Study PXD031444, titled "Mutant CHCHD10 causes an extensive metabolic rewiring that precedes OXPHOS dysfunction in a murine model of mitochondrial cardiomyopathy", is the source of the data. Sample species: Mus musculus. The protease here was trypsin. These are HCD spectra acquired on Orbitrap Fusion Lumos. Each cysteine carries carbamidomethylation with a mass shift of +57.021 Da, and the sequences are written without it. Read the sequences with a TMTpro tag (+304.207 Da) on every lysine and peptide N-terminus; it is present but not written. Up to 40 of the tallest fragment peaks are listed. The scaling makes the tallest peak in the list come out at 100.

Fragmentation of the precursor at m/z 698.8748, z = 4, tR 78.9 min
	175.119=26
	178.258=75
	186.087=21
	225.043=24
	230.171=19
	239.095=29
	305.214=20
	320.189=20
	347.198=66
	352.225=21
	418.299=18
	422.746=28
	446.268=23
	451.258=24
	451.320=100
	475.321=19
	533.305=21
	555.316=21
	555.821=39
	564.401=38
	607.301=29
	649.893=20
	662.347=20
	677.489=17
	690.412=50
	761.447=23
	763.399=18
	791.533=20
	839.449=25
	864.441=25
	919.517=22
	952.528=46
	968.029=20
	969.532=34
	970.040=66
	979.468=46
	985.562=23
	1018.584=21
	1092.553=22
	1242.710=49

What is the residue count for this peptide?
It contains 25 residues.

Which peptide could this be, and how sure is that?
LGSQATGVQGQAGQLLDTTESTLGR, probability 99%

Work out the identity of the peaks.
175.119 y1; 446.268 y4; 533.305 y5; 662.347 y6; 763.399 y7; 864.441 y8; 979.468 y9; 1092.553 y10; 418.299 b1; 475.321 b2; 690.412 b4; 761.447 b5; 919.517 b7; 1018.584 b8; 305.214 whole tag

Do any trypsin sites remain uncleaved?
There are none.

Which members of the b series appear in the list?
b1, b2, b4, b5, b7 and b8.

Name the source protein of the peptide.
Laminin subunit alpha-5 (Lama5, Q61001), residues 2252 to 2276.

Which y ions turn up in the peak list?
y1, y4, y5, y6, y7, y8, y9 and y10.